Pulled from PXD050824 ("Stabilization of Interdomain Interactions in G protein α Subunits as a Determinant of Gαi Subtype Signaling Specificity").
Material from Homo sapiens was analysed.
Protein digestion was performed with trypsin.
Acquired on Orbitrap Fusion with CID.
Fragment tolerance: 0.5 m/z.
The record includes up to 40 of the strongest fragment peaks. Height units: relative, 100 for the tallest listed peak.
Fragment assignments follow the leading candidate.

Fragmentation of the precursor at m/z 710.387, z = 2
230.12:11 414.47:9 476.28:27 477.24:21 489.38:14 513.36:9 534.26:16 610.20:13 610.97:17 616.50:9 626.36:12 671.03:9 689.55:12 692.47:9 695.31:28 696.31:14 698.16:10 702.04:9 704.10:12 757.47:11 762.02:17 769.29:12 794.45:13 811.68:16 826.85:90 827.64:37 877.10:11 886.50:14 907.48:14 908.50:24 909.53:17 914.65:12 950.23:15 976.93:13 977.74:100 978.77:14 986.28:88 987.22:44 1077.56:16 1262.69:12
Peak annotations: {"534.26": "y4", "794.45": "y6 +ME", "907.48": "y7 +L", "1077.56": "y9 +AV", "414.47": "b2 +[+229.1629]-LA", "513.36": "b3 +V", "626.36": "b4 +L", "757.47": "b5 +M", "886.50": "b6 +E"}
Leading candidate: [+229.1629]-LAVLMEAQC[+57.0215]R, 0.90
PTMs: a TMT 6/10/11-plex tag on the N-terminus and carbamidomethylation on C9; Elemental formula: C57[13C]4H107N16[15N]O17S2; Monoisotopic mass: 1418.7577 Da; Intensity explained: 14%; Bond coverage: 6 of 9; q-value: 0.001; Precursor neutral mass: 1418.759 Da; Stretches of unproven order: A7-R10